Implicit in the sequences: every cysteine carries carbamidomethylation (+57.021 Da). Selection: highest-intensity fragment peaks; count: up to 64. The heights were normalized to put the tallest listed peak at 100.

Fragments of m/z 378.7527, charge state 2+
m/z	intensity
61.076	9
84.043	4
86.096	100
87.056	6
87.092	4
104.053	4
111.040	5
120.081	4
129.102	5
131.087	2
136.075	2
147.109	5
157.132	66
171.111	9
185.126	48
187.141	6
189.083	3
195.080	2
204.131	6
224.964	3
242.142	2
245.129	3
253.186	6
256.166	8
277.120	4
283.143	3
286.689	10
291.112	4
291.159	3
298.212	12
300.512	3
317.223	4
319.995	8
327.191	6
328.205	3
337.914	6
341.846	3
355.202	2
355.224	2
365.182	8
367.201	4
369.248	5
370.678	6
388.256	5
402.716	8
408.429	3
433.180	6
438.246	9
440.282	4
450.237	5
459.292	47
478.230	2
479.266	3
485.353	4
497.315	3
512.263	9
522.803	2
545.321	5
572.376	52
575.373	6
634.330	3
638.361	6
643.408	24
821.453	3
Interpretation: LAIAAIGK
Confidence in the match: 99%
Modified residues: none
Elemental formula: C35H65N9O9
Calculated mass: 755.4905 Da
Error: +0.4 ppm
Explained intensity: 66%
Backbone bonds with an ion: 6 of 7
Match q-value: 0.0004
From protein: Phenylalanine ammonia-lyase (PAL, D7RHB8)
Stretches of unproven order: G7-K8
Annotation:
- 204.131: y2
- 317.223: y3
- 388.256: y4
- 459.292: y5
- 572.376: y6
- 286.689: y6++
- 643.408: y7
- 185.126: b2
- 298.212: b3
- 369.248: b4
- 440.282: b5
- 129.102: y1-H2O
- 157.132: a2
- 171.111: internal-IG
- 256.166: internal-AIA
- 86.096: Imm-L/I

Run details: The sample is from Morus alba. Sample conditions: material: suspension culture cells; extract: total protein, phenol extraction, tryptic digest. Proteins were cut into peptides with trypsin. Acquisition: CID on 6550 iFunnel Q-TOF LC/MS.